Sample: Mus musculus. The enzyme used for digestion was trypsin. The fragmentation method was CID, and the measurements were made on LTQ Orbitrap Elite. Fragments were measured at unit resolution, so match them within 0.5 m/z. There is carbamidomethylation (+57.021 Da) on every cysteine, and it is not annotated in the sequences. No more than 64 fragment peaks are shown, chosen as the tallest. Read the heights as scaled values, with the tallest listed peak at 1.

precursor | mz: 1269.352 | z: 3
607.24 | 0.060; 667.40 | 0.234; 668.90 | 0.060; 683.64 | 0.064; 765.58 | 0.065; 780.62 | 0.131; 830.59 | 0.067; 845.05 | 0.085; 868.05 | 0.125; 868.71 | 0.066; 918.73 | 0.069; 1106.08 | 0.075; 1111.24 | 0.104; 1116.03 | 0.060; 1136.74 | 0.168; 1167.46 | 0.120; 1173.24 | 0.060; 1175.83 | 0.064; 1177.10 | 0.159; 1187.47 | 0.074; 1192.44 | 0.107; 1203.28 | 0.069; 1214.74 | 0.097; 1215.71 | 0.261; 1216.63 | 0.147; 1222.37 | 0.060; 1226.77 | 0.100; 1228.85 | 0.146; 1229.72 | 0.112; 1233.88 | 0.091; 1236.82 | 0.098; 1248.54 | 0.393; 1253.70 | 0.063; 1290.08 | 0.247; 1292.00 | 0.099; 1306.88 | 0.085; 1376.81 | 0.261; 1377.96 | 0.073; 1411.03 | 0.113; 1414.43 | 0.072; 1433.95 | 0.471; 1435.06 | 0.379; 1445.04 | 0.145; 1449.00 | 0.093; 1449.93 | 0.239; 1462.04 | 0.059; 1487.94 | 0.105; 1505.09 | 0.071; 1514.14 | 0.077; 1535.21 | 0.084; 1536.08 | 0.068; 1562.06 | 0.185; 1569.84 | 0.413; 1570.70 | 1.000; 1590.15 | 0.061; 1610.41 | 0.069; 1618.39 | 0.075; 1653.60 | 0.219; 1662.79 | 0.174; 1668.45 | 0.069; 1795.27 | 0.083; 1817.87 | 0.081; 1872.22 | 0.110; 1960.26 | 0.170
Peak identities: y7+ at 667.40; y14++ at 668.90; y8+ at 780.62; b18++ at 830.59; y18++ at 868.05; b24++ at 1136.74; y24++ at 1167.46; b25++ at 1187.47; y25++ at 1215.71; b26-H2O++ at 1226.77; b14+ at 1290.08; b15+ at 1376.81; b15+ isotope at 1377.96; b30++ at 1414.43; y15+ at 1433.95; y15+ isotope at 1435.06; b31++ at 1449.93; b32-H2O++ at 1505.09; b32++ at 1514.14; y16+ at 1535.21; y16+ isotope at 1536.08; b33++ at 1570.70; b35-H2O++ at 1653.60; b35++ at 1662.79; b38++ at 1795.27; b20+ at 1872.22
Likeliest peptide: LPPGVDPAAVTSALSPEGVLSIQ[Deamidated]ATPASAQAQLPSPPAAK
Match confidence: low
Runners-up: LPPGVDPAAVTSALSPEGVLSIQATPASAQAQLPSPPAAK via the M+1 peak (very low); LPPGVDPAAVTSALSPEGVLSIQATPASAQ[Deamidated]AQLPSPPAAK (very low)